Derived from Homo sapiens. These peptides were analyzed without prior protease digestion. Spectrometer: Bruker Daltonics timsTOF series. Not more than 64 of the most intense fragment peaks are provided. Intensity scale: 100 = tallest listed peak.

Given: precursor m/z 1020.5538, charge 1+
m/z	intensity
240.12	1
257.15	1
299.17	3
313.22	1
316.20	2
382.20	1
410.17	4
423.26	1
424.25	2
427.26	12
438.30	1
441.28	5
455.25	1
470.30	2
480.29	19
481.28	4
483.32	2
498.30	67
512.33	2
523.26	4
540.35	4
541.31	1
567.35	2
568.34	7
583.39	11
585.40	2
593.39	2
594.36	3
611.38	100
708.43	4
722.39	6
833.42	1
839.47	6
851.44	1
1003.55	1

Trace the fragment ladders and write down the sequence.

The precursor's neutral mass is 1019.547 Da, given m/z 1020.5538 and charge 1+.

y series, read from the C-terminus, starting from water plus a proton (19.018):
y? 410.17: +391.15 = an open gap
y? 523.26: +113.09 = L/I
y? 722.39: +199.13 = a gap consistent with A + K
Beyond the last y ion, up to the whole peptide (MH+): 298.16 = an open gap

b series read N-terminus first; origin at a proton (1.007):
b? 299.17: +298.16 = an open gap
b? 427.26: +128.09 = K
b? 498.30: +71.04 = A
b? 611.38: +113.08 = L/I
b? 708.43: +97.05 = P
b? 839.47: +131.04 = M
The last b ion falls 163.07 short of MH+ minus water, which corresponds to Y

These steps get as far as <gap 298.16>KALPMY, leaving the gaps open. L stands for leucine or isoleucine, which have the same mass.

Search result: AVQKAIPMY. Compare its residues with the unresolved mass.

298.16 = AVQ (calculated 298.164)
Peptide mass: 1019.547 Da (calculated).

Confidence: very high
Explained peaks: 257.15 [internal QK]; 299.17 [b3]; 313.22 [internal KAI]; 410.17 [y3]; 427.26 [b4]; 441.28 [internal QKAI]; 470.30 [a5]; 480.29 [b5-H2O]; 481.28 [b5-NH3]; 498.30 [b5]; 523.26 [y4]; 583.39 [a6]; 593.39 [b6-H2O]; 594.36 [b6-NH3]; 611.38 [b6]; 708.43 [b7]; 722.39 [y6]; 833.42 [y7-NH3]; 839.47 [b8]